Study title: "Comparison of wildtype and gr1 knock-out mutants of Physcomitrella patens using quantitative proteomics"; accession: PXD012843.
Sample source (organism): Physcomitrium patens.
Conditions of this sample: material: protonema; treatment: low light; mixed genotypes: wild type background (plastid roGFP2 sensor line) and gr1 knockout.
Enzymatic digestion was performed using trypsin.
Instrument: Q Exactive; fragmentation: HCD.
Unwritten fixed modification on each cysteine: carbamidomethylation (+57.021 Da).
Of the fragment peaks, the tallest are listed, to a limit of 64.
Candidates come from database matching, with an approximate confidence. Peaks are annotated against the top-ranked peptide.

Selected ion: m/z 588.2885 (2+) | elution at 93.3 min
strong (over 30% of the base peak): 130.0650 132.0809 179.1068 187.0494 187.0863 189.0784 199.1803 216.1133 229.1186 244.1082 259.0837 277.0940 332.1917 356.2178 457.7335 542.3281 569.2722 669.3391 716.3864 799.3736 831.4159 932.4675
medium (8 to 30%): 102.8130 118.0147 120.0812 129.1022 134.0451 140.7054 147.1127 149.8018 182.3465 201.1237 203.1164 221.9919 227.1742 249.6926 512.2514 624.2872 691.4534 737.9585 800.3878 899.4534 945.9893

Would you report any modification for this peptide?
The answer is no.

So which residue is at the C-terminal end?
Lysine, symbol K.

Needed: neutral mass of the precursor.
1174.562 Da; that is (m/z − 1.00728) times 2.

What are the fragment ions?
{"147.1127": "y1", "332.1917": "y3", "542.3281": "y5", "716.3864": "y7", "831.4159": "y8", "932.4675": "y9", "244.1082": "b2", "129.1022": "y1-18", "201.1237": "y2-17", "457.7335": "y9-18^2", "216.1133": "a2"}

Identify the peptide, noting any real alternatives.
GWTDSSPINAK
ID confidence: 99%

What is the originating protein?
Coatomer subunit alpha (LOC112279039, A0A2K1L2U3), residues 983 to 993.

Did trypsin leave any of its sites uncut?
None.